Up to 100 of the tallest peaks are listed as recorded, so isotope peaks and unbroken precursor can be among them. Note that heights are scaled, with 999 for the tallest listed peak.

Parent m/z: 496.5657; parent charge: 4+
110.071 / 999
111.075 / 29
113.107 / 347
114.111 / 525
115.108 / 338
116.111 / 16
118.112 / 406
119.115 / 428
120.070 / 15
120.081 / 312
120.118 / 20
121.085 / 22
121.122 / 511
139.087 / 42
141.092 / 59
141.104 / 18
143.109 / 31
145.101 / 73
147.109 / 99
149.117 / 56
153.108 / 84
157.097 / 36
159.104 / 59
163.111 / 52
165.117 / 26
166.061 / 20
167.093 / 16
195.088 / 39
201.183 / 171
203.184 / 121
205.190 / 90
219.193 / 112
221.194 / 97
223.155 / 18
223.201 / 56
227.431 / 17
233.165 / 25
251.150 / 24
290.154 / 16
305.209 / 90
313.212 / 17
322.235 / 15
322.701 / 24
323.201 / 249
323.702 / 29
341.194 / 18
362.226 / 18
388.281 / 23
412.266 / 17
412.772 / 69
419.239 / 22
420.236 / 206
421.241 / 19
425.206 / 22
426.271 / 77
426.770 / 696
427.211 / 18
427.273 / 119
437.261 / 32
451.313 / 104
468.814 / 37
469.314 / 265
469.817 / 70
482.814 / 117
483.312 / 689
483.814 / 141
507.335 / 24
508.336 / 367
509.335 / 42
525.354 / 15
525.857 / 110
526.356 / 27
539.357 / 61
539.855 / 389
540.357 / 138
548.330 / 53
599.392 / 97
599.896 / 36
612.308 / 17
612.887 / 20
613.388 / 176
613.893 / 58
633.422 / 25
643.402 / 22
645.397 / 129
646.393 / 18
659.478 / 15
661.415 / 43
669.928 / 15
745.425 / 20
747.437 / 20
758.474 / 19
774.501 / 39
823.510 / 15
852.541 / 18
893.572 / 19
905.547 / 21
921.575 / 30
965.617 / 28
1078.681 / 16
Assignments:
| m/z | ion |
|---|---|
| 451.313 | y1 +K(+304.21) |
| 508.336 | y2 +G |
| 645.397 | y3 +H |
| 323.201 | y3++ |
| 758.474 | y4 +L |
| 905.547 | y5 +F |
| 420.236 | b1 +(+304.21)-D |
| 852.541 | b2 +K(+304.21) |
| 426.770 | b2++ |
| 965.617 | b3 +I |
| 483.312 | b3++ |
| 539.855 | b4++ +I |
| 613.388 | b5++ +F |
| 669.928 | b6++ +L |
| 661.415 | b6-NH3++ |
| 167.093 | internal HG-CO |
| 195.088 | internal HG |
| 223.155 | internal LH-CO |
| 251.150 | internal LH |
| 110.071 | immonium H |
| 305.209 | cleaved tag |
| 113.107 | tag reporter |
| 114.111 | tag reporter |
| 115.108 | tag reporter |
| 116.111 | tag reporter |
| 118.112 | tag reporter |
| 119.115 | tag reporter |
| 120.118 | tag reporter |
| 121.122 | tag reporter |
| 111.075 | immonium H isotope |
| 323.702 | y3++ isotope |
| 421.241 | b1 isotope |
| 427.273 | b2++ isotope |
| 483.814 | b3++ isotope |
| 509.335 | y2 isotope |
| 540.357 | b4++ isotope |
| 613.893 | b5++ isotope |
Possible identities:
1. (+304.21)-DK(+304.21)IIFLHGK(+304.21): 99%
Molecular formula: C72[13C]21H155N22[15N]3O21
Theoretical neutral mass: 1982.2445 Da
Bond coverage: 8 of 8
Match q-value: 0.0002
Precursor neutral mass: 1982.234 Da
Stretches of unproven order: none

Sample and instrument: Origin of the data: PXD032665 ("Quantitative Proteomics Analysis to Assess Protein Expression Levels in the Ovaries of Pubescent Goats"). Species: Capra hircus. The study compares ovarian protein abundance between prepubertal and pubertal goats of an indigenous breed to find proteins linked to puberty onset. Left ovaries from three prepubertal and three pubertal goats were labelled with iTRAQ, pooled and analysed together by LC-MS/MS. Sample details: strain: Anhui white goat; material: ovary; itraq mix: prepubertal and pubertal ovaries. Enzymatic digestion was performed using trypsin. Acquired on Q Exactive HF.